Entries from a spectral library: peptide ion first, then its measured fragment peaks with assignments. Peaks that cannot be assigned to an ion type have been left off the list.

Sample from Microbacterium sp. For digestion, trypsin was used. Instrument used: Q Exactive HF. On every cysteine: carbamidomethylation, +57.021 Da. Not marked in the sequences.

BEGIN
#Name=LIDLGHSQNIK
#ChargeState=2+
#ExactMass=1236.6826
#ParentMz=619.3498
 Peak m/z rel. int.       Ion
-----------------------------
   86.097        96 immonium L/I
  129.103        22   y1-H2O+
  130.087         9   y1-NH3+
  147.113        22       y1+
  199.181       100       a2+
  227.174        24       b2+
  342.202        52       b3+
  589.329        23       y5+
  726.385         9       y6+
  783.407        34       y7+
  896.499         8       y8+
  978.501         9       b9+
 1011.521        52       y9+
END
Probability: 99%

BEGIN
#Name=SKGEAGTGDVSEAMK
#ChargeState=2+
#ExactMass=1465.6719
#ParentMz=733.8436
 Peak m/z rel. int.       Ion
-----------------------------
  129.102       100   y1-H2O+
  130.087         5   y1-NH3+
  147.113         6       y1+
  216.135        28       b2+
  278.152        10       y2+
  349.191         8       y3+
  565.258         6       y5+
  803.355         6       b9+
  994.454        26      y10+
 1065.488        25      y11+
 1251.552        52      y13+
END
Probability: 99%

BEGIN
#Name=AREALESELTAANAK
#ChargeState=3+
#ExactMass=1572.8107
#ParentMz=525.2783
 Peak m/z rel. int.       Ion
-----------------------------
  129.102        44   y1-H2O+
  332.194        14       y3+
  403.228        47       y4+
  428.225        17       b4+
  474.266       100       y5+
  541.306        35       b5+
  575.318        86       y6+
  670.353        53       b6+
  688.409        12       y7+
  739.375        15   b7-H2O+
  757.389        18       b7+
  858.427        16       a8+
  886.424        84       b8+
END
Probability: 99%

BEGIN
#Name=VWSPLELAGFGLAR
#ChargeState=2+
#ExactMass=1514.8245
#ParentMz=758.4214
 Peak m/z rel. int.       Ion
-----------------------------
  175.119        22       y1+
  258.157        21       a2+
  286.154        41       b2+
  340.184        16 internal PLE
  620.346        39       y6+
  691.387        54       y7+
  804.470        49       y8+
  933.517        45       y9+
 1143.660       100      y11+
 1230.680        80      y12+
END
Probability: 99%